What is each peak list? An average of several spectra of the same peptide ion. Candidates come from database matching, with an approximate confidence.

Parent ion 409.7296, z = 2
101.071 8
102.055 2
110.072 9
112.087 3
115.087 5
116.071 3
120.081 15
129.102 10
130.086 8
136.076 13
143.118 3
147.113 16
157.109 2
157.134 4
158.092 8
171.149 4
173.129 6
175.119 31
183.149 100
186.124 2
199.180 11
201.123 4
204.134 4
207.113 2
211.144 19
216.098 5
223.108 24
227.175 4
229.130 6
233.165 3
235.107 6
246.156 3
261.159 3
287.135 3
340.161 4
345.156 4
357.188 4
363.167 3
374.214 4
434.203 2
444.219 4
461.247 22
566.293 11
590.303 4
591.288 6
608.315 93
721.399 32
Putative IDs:
  PIFSQAR, secure
Monoisotopic mass: 817.4446 Da; Share of listed intensity explained: 73%; Order not fixed by the main ion series: none
What each peak is:
mz,ion
183.149,a2
608.315,y5
721.399,y6
175.119,y1
461.247,y4
211.144,b2
120.081,imm(F)
101.071,imm(Q)
158.092,y1-NH3
235.107,int FS
229.130,y2-NH3
591.288,y5-NH3
216.098,int SQ
590.303,y5-H2O
444.219,y4-NH3
374.214,y3
345.156,int FSQ-H2O
357.188,y3-NH3
246.156,y2
363.167,int FSQ
112.087,imm(R-NH3)
287.135,int SQA
233.165,int IF-CO
261.159,int IF
434.203,int FSQA
207.113,int FS-CO
157.109,y1-H2O

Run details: This one is from Escherichia coli. Peptides were fragmented with HCD.